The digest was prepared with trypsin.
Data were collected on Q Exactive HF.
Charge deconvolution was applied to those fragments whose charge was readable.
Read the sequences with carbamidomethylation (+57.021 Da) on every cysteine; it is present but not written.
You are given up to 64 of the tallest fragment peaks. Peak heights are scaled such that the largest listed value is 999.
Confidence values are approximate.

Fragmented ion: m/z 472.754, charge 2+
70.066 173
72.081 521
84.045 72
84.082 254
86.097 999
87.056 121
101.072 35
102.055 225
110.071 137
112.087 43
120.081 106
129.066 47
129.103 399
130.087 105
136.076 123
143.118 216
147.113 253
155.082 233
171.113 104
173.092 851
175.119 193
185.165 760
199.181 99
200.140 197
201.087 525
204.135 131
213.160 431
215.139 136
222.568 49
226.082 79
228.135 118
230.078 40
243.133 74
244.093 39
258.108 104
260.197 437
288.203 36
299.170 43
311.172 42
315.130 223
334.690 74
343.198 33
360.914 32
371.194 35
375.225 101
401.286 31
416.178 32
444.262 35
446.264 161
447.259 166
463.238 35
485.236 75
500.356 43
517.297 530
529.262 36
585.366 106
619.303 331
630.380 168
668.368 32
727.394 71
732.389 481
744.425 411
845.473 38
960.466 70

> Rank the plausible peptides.
#1 AENLAADLK, almost certain, 99%

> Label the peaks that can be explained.
147.113 -> y1 | 260.197 -> y2 | 375.225 -> y3 | 446.264 -> y4 | 517.297 -> y5 | 630.380 -> y6 | 744.425 -> y7 | 201.087 -> b2 | 315.130 -> b3 | 129.103 -> y1-18 | 130.087 -> y1-17 | 727.394 -> y7-17 | 173.092 -> a2 | 200.140 -> internal NL-28 | 226.082 -> internal EN-18 | 228.135 -> internal NL | 244.093 -> internal EN | 258.108 -> internal AAD | 299.170 -> internal NLA | 371.194 -> internal LAAD | 84.045 -> Imm-E-18 | 84.082 -> Imm-K-17 | 86.097 -> Imm-L/I | 87.056 -> Imm-N | 102.055 -> Imm-E

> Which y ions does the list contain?
y1, y2, y3, y4, y5, y6 and y7.